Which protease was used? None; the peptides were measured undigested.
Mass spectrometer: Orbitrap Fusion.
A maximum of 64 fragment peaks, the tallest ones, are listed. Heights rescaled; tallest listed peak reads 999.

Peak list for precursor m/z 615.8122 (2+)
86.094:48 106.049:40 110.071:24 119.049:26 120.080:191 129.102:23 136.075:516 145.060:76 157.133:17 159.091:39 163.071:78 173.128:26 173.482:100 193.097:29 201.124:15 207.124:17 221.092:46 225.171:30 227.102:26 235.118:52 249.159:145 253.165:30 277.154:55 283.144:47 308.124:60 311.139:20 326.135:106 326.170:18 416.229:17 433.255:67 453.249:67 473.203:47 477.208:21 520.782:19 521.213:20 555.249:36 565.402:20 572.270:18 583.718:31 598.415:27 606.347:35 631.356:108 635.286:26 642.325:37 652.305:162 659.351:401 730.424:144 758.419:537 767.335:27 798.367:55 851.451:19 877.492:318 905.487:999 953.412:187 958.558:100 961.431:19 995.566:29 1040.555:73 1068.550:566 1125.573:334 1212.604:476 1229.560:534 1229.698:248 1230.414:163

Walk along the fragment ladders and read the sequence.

The precursor ion at m/z 615.8122 carries charge 2+, so its neutral mass is 1229.610 Da.

y ions read from the C-terminal end; the starting point is water plus a proton (19.018):
y1 106.049: +87.031 = S
y2 163.071: +57.022 = G
y3 326.135: +163.064 = Y
y4 473.203: +147.068 = F
y5 572.270: +99.067 = V
y7 798.367: +226.097 = a gap (could be E + P, in either order)
y8 961.431: +163.064 = Y
The last y ion falls 269.19 short of MH+, which corresponds to a gap (could be L/I + R, in either order)

We read the b series from the N-terminus, starting from a proton (1.007):
b 433.255: +432.248 = an unread stretch
b 659.351: +226.096 = a gap (could be E + P, in either order)
b 758.419: +99.068 = V
b 905.487: +147.068 = F
b 1068.550: +163.063 = Y
b 1125.573: +57.023 = G
What remains between the final b ion and the whole peptide (MH+, less water)? 87.03 = S

From these steps alone: [269.19]Y[226.096]VFYGS.

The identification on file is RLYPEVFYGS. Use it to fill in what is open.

269.19: RL, 269.185 by calculation
226.096: PE, 226.095 by calculation
The whole peptide comes to 1229.608 Da, against 1229.610 measured.

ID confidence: 99%
Fragment matches: 106.049 is y1, 163.071 is y2, 326.135 is y3, 473.203 is y4, 572.270 is y5, 798.367 is y7, 961.431 is y8, 433.255 is b3, 659.351 is b5, 758.419 is b6, 905.487 is b7, 453.249 is b7²⁺, 1068.550 is b8, 1125.573 is b9, 145.060 is y2-H2O, 308.124 is y3-H2O, 253.165 is b2-NH3, 416.229 is b3-NH3, 642.325 is b5-NH3, 631.356 is a5, 730.424 is a6, 877.492 is a7, 1040.555 is a8, 193.097 is internal-YG-CO, 221.092 is internal-YG, 227.102 is internal-PE, 283.144 is internal-FY-CO, 311.139 is internal-FY, 326.170 is internal-PEV, 86.094 is Imm-L/I, 120.080 is Imm-F, 136.075 is Imm-Y
Probably co-isolated: YIWDPHNGDI (2+, m/z 615.28): 277.154 is b2, 555.249 is y5, 652.305 is y6, 767.335 is y7, 953.412 is y8